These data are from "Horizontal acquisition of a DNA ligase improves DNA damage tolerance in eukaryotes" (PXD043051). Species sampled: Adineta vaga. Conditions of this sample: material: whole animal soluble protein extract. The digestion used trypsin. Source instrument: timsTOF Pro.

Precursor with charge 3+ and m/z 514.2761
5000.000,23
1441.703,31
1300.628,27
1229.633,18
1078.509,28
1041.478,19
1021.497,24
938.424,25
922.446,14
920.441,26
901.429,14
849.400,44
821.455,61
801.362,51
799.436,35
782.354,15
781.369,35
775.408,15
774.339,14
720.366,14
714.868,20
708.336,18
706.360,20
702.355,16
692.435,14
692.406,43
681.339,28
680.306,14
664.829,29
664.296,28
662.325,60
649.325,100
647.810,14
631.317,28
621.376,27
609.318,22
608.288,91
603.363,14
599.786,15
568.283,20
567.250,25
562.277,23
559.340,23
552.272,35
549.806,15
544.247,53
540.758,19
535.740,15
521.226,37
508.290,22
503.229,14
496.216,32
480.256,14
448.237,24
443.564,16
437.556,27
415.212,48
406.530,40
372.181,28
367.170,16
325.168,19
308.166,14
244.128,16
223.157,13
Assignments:
  325.17 y5²⁺
  367.17 int(HGTA)
  372.18 int(PHH)
  415.21 y3
  552.27 y4
  599.79 y11-NH3²⁺
  603.36 b6-H2O
  608.29 y11²⁺
  621.38 b6
  649.33 y5
  664.83 y12²⁺
  692.41 b7
  720.37 y6
  821.46 b8
  849.40 y7
  920.44 y8
  1021.50 y9
  1078.51 y10
Plausible peptides:
* LVLHGTAEAPHHMK (firm)
Cleavages seen: 10 of 13 | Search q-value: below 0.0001 | Residues the ladder does not order: L1-V2, H12-K14